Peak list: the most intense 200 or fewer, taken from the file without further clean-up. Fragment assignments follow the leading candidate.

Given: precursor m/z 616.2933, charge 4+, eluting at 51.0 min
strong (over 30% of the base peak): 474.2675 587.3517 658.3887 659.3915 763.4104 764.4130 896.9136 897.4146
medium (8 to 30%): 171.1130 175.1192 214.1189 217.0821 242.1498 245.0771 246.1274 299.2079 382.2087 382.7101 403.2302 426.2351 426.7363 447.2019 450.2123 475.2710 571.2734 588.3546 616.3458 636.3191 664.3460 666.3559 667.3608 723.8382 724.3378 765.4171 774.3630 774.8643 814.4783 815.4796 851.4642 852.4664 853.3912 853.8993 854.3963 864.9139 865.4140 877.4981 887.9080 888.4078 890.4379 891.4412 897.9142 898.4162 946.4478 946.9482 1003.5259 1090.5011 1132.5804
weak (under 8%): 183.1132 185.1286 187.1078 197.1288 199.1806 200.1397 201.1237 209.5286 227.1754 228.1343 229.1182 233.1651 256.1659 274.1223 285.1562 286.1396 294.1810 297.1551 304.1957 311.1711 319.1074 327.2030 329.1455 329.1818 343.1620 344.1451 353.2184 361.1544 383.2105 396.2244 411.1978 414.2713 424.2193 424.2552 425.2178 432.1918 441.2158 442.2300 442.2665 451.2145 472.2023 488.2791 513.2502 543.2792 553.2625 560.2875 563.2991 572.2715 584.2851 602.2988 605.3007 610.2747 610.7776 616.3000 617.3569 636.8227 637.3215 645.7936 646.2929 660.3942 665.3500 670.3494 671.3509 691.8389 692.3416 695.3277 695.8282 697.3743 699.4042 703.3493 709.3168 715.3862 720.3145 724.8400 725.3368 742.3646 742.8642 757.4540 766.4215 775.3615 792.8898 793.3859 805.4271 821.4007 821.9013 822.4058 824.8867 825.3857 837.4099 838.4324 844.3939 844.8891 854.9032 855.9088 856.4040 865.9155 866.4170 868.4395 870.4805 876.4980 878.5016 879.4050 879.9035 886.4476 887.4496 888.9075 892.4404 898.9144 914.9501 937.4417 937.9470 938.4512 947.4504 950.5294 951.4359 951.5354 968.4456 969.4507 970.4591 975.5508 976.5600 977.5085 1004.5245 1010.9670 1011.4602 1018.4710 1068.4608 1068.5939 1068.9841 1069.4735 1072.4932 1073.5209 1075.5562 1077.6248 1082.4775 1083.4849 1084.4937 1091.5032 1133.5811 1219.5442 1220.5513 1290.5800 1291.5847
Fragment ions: 294.1810 = y2+ | 441.2158 = y3+ | 709.3168 = y5+ | 951.4359 = y7+ | 1082.4775 = y8+ | 1219.5442 = y9+ | 610.2747 = y9++ | 1290.5800 = y10+ | 645.7936 = y10++ | 695.3277 = y11++ | 723.8382 = y12++ | 774.3630 = y13++ | 824.8867 = y14++ | 853.3912 = y15++ | 896.9136 = y16++ | 946.4478 = y17++ | 1010.9670 = y18++ | 214.1189 = b3+ | 327.2030 = b4+ | 442.2300 = b5+ | 571.2734 = b6+ | 1073.5209 = b12+ | 887.4496 = y7-CH4SO+ | 691.8389 = y12-CH4SO++ | 742.3646 = y13-CH4SO++ | 792.8898 = y14-CH4SO++ | 821.4007 = y15-CH4SO++ | 844.3939 = y15-H2O++ | 844.8891 = y15-NH3++ | 864.9139 = y16-CH4SO++ | 887.9080 = y16-H2O++ | 937.4417 = y17-H2O++ | 424.2193 = b5-H2O+ | 553.2625 = b6-H2O+ | 299.2079 = a4+ | 543.2792 = a6+ | 572.2715 = b6+ isotope | 610.7776 = y9++ isotope | 646.2929 = y10++ isotope | 692.3416 = y12-CH4SO++ isotope | 695.8282 = y11++ isotope | 724.3378 = y12++ isotope | 724.8400 = y12++ 2nd isotope | 725.3368 = y12++ 3rd isotope | 742.8642 = y13-CH4SO++ isotope | 774.8643 = y13++ isotope | 775.3615 = y13++ 2nd isotope | 793.3859 = y14-CH4SO++ isotope | 821.9013 = y15-CH4SO++ isotope | 822.4058 = y15-CH4SO++ 2nd isotope | 825.3857 = y14++ isotope | 853.8993 = y15++ isotope | 854.3963 = y15++ 2nd isotope | 854.9032 = y15++ 3rd isotope | 865.4140 = y16-CH4SO++ isotope | 865.9155 = y16-CH4SO++ 2nd isotope | 866.4170 = y16-CH4SO++ 3rd isotope | 888.4078 = y16-H2O++ isotope | 888.9075 = y16-H2O++ 2nd isotope | 897.4146 = y16++ isotope | 897.9142 = y16++ 2nd isotope | 898.4162 = y16++ 3rd isotope | 937.9470 = y17-H2O++ isotope | 938.4512 = y17-H2O++ 2nd isotope | 946.9482 = y17++ isotope | 947.4504 = y17++ 2nd isotope | 1011.4602 = y18++ isotope | 1083.4849 = y8+ isotope | 1084.4937 = y8+ 2nd isotope | 1220.5513 = y9+ isotope | 1291.5847 = y10+ isotope
Suggested sequence: VGGIDEVSGTTGVAHMLEHMM(ox)FK - toss-up, 50%; or VGGIDEVSGTTGVAHMLEHM(ox)MFK - toss-up, 45%
Organism: Cupriavidus necator; Neutral mass: 2461.144 Da
Looks chimeric with: GLASLC(cam)IGGGM(ox)GVALAVER [z=3] - 171.1130 = b2+ | 175.1192 = y1+ | 242.1498 = b3+ | 329.1818 = b4+ | 403.2302 = y3+ | 442.2665 = b5+ | 474.2675 = y4+ | 587.3517 = y5+ | 602.2988 = b6+ | 658.3887 = y6+ | 715.3862 = b7+ | 757.4540 = y7+ | 814.4783 = y8+ | 886.4476 = b10+ | 1075.5562 = y11+ | 1090.5011 = b12+ | 1132.5804 = y12+

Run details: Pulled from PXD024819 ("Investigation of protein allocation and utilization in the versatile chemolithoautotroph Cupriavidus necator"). Origin (species): Cupriavidus necator H16. The sample: strain: H16 (DSM 428); genome: GCA_000009285.2; material: whole cells; setting: chemostat steady state; medium: minimal medium, ammonium limitation (fructose carbon source); dilution rate: 0.25 per hour. The proteins underwent trypsin digestion. These are HCD spectra acquired on Q Exactive HF.